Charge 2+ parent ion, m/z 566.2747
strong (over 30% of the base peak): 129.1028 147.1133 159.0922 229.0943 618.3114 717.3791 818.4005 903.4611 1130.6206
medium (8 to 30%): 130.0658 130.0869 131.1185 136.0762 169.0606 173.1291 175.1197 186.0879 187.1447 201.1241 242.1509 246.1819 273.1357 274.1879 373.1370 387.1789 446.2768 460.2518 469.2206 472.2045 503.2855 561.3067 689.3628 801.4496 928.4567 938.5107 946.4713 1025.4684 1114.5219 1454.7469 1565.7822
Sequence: ANQEQDWLK (confidence 0.99)
Molecular formula: C49H74N14O17
Monoisotopic mass: 1130.5356 Da
Precursor error: -0.7 ppm
Intensity explained: 31%
Backbone bonds with an ion: 6 of 8
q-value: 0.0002
Taxon: Streptomyces rimosus
Stretches of unproven order: A1-N2, W7-L8
Fragment ions:
129.1028  y1-H2O
130.0869  y1-NH3
147.1133  y1
159.0922  imm. W
169.0606  b2-NH3
186.0879  b2
373.1370  int. EQD
446.2768  y3
561.3067  y4
689.3628  y5
818.4005  y6
928.4567  y7-H2O
946.4713  y7

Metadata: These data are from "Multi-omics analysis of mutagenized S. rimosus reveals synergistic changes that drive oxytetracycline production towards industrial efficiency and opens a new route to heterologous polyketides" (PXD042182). Material from Streptomyces rimosus subsp. rimosus was analysed. The digesting enzyme was trypsin. What were the spectra measured on? Q Exactive HF. Fragments with a clear isotope pattern were recalculated as singly charged ions.